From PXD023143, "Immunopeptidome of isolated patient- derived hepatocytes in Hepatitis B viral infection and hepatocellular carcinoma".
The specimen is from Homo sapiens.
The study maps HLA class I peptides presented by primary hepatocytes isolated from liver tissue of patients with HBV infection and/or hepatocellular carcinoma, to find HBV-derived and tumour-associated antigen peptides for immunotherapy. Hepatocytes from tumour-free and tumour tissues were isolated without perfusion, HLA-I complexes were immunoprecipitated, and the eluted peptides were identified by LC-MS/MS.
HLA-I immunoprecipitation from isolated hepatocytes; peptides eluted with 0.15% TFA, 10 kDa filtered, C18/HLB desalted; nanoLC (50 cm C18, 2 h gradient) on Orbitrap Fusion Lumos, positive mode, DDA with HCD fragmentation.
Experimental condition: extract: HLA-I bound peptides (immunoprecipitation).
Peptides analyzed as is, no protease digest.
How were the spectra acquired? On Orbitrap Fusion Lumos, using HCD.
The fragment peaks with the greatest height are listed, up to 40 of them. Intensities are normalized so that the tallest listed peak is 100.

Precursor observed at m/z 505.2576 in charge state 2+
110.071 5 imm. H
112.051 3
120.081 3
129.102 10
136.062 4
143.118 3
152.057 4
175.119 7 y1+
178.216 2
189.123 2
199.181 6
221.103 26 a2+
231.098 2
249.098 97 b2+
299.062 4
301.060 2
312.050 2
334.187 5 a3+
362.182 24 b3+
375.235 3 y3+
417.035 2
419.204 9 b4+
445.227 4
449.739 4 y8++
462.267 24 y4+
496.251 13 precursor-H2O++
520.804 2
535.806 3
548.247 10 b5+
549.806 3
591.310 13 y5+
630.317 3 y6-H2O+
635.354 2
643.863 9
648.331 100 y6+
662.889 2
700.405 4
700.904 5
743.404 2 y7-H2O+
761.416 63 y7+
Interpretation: [Gln->pyro-Glu]-QHLGESTVR
Match probability: 99%
PTMs: cyclisation to pyroglutamate on the N-terminus
Monoisotopic mass: 1008.4989 Da
Protein match: ATP synthase F(1) complex subunit beta, mitochondrial (ATP5F1B, P06576)
Location: 101-109
Neutral mass: 1008.501 Da
Order taken from the database: T7-V8